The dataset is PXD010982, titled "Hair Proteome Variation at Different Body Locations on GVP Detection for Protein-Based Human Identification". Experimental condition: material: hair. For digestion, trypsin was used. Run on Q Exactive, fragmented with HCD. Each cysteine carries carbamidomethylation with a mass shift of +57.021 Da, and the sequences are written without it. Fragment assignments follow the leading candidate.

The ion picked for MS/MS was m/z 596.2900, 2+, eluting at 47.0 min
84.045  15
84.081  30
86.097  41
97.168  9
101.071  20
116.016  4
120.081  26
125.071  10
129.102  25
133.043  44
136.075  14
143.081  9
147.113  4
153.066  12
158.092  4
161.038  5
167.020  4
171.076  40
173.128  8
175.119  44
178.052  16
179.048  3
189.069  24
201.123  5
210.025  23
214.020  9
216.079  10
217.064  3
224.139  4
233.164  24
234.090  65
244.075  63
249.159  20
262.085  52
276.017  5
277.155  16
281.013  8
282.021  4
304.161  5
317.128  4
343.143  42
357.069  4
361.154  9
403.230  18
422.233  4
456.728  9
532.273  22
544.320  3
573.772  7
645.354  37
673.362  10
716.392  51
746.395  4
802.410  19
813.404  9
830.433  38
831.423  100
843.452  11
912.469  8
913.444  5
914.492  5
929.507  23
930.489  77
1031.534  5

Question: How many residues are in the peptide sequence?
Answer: Peptide length = 10 residues.

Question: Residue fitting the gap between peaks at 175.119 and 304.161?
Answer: The spacing of 129.042 matches glutamate (E), whose residue mass is 129.043.

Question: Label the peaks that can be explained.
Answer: 84.05 is immonium E-H2O; 86.10 is immonium L/I; 133.04 is a1; 158.09 is y1-NH3; 173.13 is internal TV-CO; 175.12 is y1; 201.12 is internal TV; 234.09 is a2; 244.08 is b2-H2O; 262.09 is b2; 304.16 is y2; 343.14 is b3-H2O; 361.15 is b3; 403.23 is y3; 532.27 is y4; 645.35 is y5; 716.39 is y6; 813.40 is y7-H2O; 831.42 is y7; 912.47 is y8-H2O; 930.49 is y8; 1031.53 is y9

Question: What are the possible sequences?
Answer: CTVN[Deamidated]ALEVER
Confidence: 99%
Alternatives: none found